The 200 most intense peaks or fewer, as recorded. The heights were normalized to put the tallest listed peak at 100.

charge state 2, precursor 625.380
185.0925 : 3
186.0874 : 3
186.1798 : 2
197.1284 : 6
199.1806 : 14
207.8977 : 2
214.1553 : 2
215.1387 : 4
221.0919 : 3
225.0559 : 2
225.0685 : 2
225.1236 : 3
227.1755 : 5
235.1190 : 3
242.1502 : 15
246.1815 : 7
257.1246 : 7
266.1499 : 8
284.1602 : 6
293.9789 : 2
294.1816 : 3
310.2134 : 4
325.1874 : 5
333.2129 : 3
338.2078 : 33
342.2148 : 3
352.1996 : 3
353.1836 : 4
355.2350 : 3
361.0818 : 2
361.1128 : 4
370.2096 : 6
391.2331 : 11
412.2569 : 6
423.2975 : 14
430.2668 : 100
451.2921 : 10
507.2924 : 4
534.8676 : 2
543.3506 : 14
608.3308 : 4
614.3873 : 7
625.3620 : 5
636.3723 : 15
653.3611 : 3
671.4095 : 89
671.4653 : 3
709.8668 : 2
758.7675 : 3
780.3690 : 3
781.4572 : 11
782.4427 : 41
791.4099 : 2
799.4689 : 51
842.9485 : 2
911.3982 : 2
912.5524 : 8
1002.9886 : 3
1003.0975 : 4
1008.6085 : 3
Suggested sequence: (pyro)-EILIQGALPSVK (75%)
Peak annotations: 430.2668 (y4+), 671.4095 (y7+), 799.4689 (y8+), 782.4427 (y8-NH3+), 338.2078 (b3+), 636.3723 (b6+), 242.1502 (internal-IQ), 423.2975 (a4+), 543.3506 (y5+), 199.1806 (internal-IL-CO), 781.4572 (y8-H2O+), 391.2331 (y8-H2O++), 451.2921 (b4+), 912.5524 (y9+), 266.1499 (internal-PSV-H2O), 614.3873 (y6+), 246.1815 (y2+), 257.1246 (internal-QGA), 370.2096 (internal-IQGA), 284.1602 (internal-PSV), 412.2569 (y4-H2O+), 197.1284 (a2+), 227.1755 (internal-IL), 310.2134 (a3+), 186.0874 (internal-QG), 1008.6085 (y10-NH3+), 333.2129 (y3+), 355.2350 (internal-LIQ), 225.1236 (b2+), 185.0925 (internal-PS), 214.1553 (internal-IQ-CO)

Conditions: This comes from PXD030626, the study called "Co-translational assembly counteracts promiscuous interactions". The sample derives from Saccharomyces cerevisiae. Conditions of this sample: material: affinity pull-down eluate. Enzyme used for proteolysis: trypsin. Measured on Orbitrap Fusion Lumos. These are deconvoluted peaks, so an ion of higher charge, the precursor included, can appear at its 1+ m/z.